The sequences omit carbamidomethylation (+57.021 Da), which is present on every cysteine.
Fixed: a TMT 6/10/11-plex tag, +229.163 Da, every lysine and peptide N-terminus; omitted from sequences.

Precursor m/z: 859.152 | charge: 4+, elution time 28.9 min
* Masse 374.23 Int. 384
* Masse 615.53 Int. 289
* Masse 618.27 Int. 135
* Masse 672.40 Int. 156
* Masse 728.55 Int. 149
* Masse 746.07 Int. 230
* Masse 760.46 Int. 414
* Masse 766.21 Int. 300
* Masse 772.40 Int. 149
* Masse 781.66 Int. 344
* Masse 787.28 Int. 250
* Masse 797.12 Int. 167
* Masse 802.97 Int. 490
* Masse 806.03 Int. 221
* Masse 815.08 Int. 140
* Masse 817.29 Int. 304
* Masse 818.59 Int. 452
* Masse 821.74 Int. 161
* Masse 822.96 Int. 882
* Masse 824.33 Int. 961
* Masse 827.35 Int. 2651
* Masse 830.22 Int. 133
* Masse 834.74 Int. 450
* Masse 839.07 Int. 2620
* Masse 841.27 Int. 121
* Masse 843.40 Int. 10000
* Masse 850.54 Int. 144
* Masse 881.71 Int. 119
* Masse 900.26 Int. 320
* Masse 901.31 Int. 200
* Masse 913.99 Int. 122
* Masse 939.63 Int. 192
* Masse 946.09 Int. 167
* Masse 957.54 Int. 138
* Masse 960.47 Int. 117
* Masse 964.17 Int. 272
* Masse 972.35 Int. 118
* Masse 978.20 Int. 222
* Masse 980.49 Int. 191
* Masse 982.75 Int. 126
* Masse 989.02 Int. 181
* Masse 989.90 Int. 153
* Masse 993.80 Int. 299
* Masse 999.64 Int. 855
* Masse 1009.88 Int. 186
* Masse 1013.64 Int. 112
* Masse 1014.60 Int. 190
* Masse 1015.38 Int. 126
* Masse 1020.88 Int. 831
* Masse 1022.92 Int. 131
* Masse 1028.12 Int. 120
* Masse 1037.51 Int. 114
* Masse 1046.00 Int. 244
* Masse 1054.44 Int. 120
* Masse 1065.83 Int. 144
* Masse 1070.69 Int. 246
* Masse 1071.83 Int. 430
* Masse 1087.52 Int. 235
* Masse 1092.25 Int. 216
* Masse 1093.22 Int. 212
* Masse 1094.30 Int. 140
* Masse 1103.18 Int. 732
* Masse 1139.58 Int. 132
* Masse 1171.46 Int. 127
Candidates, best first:
#1 LLVSM[Oxidation]CQGNRDENQSINHQM[Oxidation]AQEDAQR - 99%
Modified residues: oxidation on M5 and oxidation on M20; Elemental formula: C133[13C]4H226N45[15N]O51S3; Monoisotopic mass: 3432.5772 Da; Explained intensity: 22%; Cleavages seen: 7 of 26; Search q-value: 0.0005; Neutral mass: 3432.579 Da; Stretches of unproven order: L1-D11, E12-I16, A21-D24, A25-R27
Identified fragments: 374.23 y(3)+, 817.29 y(7)+, 964.17 y(8)+, 1092.25 y(9)+, 760.46 b(11)++, 1046.00 b(16)++, 1103.18 b(17)++, 824.33 b(19)+++, 1020.88 b(24)+++, 827.35 y(14)-H2O++

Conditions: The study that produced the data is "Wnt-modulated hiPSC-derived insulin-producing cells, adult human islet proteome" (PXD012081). The biological source of the sample is Homo sapiens. Sample conditions: run type: fraction series; material: hiPSC-derived pancreatic endocrine cells and adult pancreatic islets (mixed in TMT pool); extract: basic pH reversed-phase peptide fraction. The protease here was trypsin. Spectra were recorded on Orbitrap Fusion using CID fragmentation. MS2 resolution: low (0.5 m/z tolerance).